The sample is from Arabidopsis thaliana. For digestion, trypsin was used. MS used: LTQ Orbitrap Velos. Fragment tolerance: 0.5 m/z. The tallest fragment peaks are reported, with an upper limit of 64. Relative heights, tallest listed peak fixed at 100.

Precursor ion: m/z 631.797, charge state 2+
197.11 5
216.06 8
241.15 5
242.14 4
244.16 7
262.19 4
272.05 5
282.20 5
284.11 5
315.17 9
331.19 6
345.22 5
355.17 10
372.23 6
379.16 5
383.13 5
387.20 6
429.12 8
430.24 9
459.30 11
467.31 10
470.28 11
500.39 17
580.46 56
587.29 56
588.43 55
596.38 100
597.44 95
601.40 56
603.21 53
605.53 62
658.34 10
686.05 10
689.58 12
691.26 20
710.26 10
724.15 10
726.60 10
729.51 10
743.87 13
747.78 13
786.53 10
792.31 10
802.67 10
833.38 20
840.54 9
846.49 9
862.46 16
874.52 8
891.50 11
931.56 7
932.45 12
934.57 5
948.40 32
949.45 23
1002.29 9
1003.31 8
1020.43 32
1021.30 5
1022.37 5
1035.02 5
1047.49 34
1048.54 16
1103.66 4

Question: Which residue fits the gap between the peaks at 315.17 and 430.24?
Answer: The match is aspartate (D): gap 115.07, residue mass 115.03.

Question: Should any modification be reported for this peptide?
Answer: No modifications to list.

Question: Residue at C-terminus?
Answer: K, that is, lysine.

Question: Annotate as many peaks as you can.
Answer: y2 at 244.16 | y3 at 331.19 | y4 at 459.30 | y6 at 689.58 | y6(2+) at 345.22 | y8 at 833.38 | y9 at 948.40 | y10 at 1047.49 | b2 at 216.06 | b3 at 315.17 | b4 at 430.24 | b9 at 932.45 | y9-NH3 at 931.56 | b5-NH3 at 470.28 | b7-NH3 at 658.34 | b10-NH3 at 1002.29 | y9+i at 949.45 | y10+i at 1048.54

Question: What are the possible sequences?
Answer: SQVDGSTEQSPK [very high]

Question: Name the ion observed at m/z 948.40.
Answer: You are looking at y9 at m/z 948.40, which corresponds to the last 9 residues (DGSTEQSPK), charge 1+.

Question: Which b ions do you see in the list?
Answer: b2, b3, b4 and b9.